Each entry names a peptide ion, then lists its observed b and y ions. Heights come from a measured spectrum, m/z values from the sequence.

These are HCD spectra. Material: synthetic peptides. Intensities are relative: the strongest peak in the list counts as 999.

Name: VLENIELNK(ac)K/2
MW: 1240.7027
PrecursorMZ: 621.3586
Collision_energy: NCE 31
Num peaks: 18
147.11 60 y1+
213.16 749 b2+
317.22 240 y2+
342.20 140 b3+
393.74 30 y6++
431.26 470 y3+
450.76 10 y7++
456.25 160 b4+
515.28 20 y8++
544.35 549 y4+
569.33 90 b5+
571.82 40 y9++
673.39 979 y5+
698.37 20 b6+
786.47 350 y6+
900.51 629 y7+
1029.56 999 y8+
1142.64 170 y9+

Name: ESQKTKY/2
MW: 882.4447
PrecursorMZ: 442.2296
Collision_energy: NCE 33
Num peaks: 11
182.08 999 y1+
310.18 390 y2+
351.69 250 b6++
377.71 310 y6++
411.22 270 y3+
473.24 60 b4+
539.32 430 y4+
574.28 70 b5+
667.38 140 y5+
702.38 270 b6+
754.41 160 y6+

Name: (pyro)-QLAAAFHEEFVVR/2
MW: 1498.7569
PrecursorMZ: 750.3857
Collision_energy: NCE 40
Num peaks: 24
175.12 490 y1+
225.12 60 b2+
274.19 100 y2+
296.16 999 b3+
367.20 759 b4+
373.26 80 y3+
438.23 190 b5+
458.24 410 y7++
520.32 270 y4+
531.77 80 y8++
567.29 20 y9++
585.30 10 b6+
602.81 20 y10++
649.37 390 y5+
722.36 50 b7+
778.41 659 y6+
851.40 40 b8+
915.47 529 y7+
980.45 60 b9+
1062.54 300 y8+
1127.52 40 b10+
1133.57 190 y9+
1204.61 60 y10+
1275.65 30 y11+

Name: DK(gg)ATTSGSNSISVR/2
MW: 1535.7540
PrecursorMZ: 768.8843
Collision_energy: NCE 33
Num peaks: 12
175.12 70 y1+
358.17 180 b2+
361.22 160 y3+
429.21 230 b3+
530.26 60 b4+
711.37 40 y13++
762.41 110 y7+
819.43 310 y8+
906.46 470 y9+
1007.51 579 y10+
1108.56 869 y11+
1179.60 999 y12+

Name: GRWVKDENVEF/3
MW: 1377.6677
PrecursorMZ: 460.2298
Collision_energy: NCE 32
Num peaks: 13
166.09 999 y1+
214.13 80 b2+
371.70 50 b6++
400.21 70 b3+
436.22 80 b7++
493.25 200 b8++
499.28 440 b4+
542.78 110 b9++
607.30 30 b10++
627.37 90 b5+
742.40 70 b6+
871.44 100 b7+
985.48 60 b8+

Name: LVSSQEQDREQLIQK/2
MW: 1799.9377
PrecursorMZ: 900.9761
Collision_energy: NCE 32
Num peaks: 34
147.11 260 y1+
213.16 509 b2+
275.17 679 y2+
300.19 120 b3+
387.22 30 b4+
388.26 390 y3+
501.34 190 y4+
515.28 60 b5+
586.78 50 b10++
629.40 70 y5+
644.33 70 b6+
650.81 569 b11++
707.35 310 b12++
707.87 220 y11++
751.38 160 y12++
758.44 30 y6+
763.89 60 b13++
794.90 709 y13++
827.92 40 b14++
844.43 130 y14++
887.41 60 b8+
914.54 280 y7+
1029.57 80 y8+
1043.51 100 b9+
1157.63 200 y9+
1172.55 180 b10+
1286.67 240 y10+
1300.61 350 b11+
1413.70 659 b12+
1414.73 370 y11+
1501.76 70 y12+
1526.78 999 b13+
1588.79 370 y13+
1654.84 170 b14+

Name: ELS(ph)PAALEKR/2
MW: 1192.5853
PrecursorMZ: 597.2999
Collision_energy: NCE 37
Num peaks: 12
175.12 320 y1+
243.13 60 b2+
303.21 450 y2+
308.69 30 y5++
344.21 20 y6++
392.74 260 y7++
410.13 20 b3+
432.26 210 y3+
545.34 370 y4+
616.38 999 y5+
687.41 659 y6+
784.47 609 y7+

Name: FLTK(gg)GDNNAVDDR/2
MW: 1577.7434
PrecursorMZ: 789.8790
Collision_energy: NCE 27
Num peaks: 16
175.12 90 y1+
261.16 200 b2+
290.15 250 y2+
362.21 80 b3+
405.17 190 y3+
575.28 140 y5+
604.35 170 b4+
609.28 360 y10++
659.80 759 y11++
689.32 90 y6+
803.36 170 y7+
918.39 150 y8+
975.41 999 y9+
1217.55 180 y10+
1289.61 70 b11+
1318.60 260 y11+

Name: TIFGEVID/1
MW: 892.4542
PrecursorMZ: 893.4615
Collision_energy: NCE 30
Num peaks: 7
215.14 999 b2+
247.13 395 y2+
362.21 337 b3+
419.23 314 b4+
548.27 929 b5+
647.34 395 b6+
679.33 58 y6+

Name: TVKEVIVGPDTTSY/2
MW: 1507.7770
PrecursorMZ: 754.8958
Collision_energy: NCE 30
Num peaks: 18
182.08 444 y1+
201.12 252 b2+
269.11 827 y2+
329.22 71 b3+
370.16 111 y3+
458.26 343 b4+
557.33 656 b5+
670.41 696 b6+
683.29 262 y6+
740.31 999 y7+
769.48 818 b7+
826.50 232 b8+
839.38 434 y8+
952.46 101 y9+
1038.58 111 b10+
1139.63 61 b11+
1240.68 111 b12+
1308.67 101 y12+

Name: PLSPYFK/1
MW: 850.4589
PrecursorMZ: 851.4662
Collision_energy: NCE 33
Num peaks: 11
147.11 60 y1+
211.14 90 b2+
294.18 380 y2+
298.18 250 b3+
395.23 50 b4+
457.24 150 y3+
554.30 999 y4+
558.29 90 b5+
641.33 380 y5+
705.36 90 b6+
754.41 60 y6+